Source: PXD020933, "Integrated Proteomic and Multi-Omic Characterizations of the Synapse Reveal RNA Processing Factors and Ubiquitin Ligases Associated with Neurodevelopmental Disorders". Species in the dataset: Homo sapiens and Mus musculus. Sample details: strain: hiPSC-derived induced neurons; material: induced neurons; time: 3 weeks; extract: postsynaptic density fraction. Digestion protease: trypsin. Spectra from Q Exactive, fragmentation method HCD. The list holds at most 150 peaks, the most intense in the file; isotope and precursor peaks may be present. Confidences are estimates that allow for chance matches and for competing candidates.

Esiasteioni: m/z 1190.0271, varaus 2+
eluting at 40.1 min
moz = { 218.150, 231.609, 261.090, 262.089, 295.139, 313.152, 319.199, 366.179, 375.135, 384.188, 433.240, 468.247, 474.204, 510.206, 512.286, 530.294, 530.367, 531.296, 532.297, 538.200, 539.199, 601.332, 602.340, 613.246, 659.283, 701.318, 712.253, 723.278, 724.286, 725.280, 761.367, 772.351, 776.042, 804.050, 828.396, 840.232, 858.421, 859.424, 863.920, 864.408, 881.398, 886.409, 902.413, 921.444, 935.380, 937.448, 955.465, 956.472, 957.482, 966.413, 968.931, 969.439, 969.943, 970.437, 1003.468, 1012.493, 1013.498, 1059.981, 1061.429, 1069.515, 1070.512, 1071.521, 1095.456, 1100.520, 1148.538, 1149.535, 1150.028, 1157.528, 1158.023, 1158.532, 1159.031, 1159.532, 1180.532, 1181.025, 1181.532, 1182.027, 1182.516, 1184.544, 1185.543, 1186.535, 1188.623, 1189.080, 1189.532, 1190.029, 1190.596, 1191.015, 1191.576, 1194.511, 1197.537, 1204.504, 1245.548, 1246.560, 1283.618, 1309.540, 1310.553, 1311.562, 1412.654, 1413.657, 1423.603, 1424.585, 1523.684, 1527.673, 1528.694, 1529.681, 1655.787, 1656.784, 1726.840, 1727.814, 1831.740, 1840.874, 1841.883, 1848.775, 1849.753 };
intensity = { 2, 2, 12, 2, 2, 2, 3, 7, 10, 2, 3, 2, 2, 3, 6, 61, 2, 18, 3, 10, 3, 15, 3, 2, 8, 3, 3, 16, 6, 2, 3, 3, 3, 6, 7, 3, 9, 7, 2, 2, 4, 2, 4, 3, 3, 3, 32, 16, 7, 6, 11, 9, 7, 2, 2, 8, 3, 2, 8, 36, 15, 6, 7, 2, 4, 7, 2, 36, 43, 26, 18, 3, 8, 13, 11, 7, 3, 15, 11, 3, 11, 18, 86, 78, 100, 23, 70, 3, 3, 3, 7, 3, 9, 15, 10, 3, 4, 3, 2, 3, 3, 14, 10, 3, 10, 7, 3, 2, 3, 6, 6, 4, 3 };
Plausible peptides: {"(carb)-AM(ox)NYNAKDEVDGGPPC(cam)APGGTAK": 0.85, "another sequence or form": 0.15}
Mods: carbamylation on the N-terminus, oxidation on M2 and carbamidomethylation on C16
Share of listed intensity explained: 48%
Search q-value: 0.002
Species: Homo sapiens
Precursor neutral mass: 2378.040 Da
Order taken from the database: A1-M2, N3-Y4, A22-K23
Explained peaks:
mz,ion
218.150,y2
319.199,y3
433.240,y5
530.294,y6
601.332,y7
761.367,y8
858.421,y9
955.465,y10
1012.493,y11
1069.515,y12
1184.544,y13
1283.618,y14
1412.654,y15
1527.673,y16
1655.787,y17
828.396,y17++
1726.840,y18
863.920,y18++
1840.874,y19
262.089,b2
1424.585,b13
1849.753,b17
512.286,y6-H2O
937.448,y10-H2O
1831.740,b17-H2O
1158.023,parent-CH4SO++
1181.025,parent-H2O++
1190.029,parent++
313.152,int PGGT
384.188,int PGGTA
531.296,y6 isotope
532.297,y6 2nd isotope
602.340,y7 isotope
859.424,y9 isotope
956.472,y10 isotope
957.482,y10 2nd isotope
1013.498,y11 isotope
1070.512,y12 isotope
1071.521,y12 2nd isotope
1158.532,parent-CH4SO++ isotope
1159.031,parent-CH4SO++ 2nd isotope
1159.532,parent-CH4SO++ 3rd isotope
1181.532,parent-H2O++ isotope
1182.027,parent-H2O++ 2nd isotope
1185.543,y13 isotope
1413.657,y15 isotope
1656.784,y17 isotope
1841.883,y19 isotope